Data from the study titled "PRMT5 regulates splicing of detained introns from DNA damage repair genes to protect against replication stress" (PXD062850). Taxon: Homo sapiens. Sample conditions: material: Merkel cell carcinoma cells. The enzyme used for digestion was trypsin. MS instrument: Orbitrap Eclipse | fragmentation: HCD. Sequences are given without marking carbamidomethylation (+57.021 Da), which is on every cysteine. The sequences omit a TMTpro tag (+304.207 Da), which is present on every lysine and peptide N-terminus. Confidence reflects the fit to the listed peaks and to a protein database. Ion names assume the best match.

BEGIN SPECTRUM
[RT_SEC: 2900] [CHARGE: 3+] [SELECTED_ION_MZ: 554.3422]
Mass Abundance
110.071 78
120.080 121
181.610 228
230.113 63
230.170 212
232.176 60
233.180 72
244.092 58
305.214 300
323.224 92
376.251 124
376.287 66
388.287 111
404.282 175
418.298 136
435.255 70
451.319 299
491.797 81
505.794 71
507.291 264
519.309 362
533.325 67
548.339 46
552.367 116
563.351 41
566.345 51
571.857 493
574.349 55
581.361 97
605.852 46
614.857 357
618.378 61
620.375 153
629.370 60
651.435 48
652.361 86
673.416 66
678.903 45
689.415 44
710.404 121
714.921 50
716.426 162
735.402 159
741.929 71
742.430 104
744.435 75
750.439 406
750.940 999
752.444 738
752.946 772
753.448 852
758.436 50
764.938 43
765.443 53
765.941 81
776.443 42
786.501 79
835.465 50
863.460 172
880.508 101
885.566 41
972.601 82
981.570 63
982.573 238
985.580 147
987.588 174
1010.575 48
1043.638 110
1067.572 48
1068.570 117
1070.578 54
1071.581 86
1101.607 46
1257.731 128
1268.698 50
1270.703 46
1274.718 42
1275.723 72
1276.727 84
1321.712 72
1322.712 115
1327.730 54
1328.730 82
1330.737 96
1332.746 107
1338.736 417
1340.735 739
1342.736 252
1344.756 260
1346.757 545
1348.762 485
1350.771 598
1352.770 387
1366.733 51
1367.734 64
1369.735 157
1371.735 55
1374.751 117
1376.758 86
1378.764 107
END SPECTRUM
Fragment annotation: none
Candidate: no confident match
Measured neutral mass: 1660.005 Da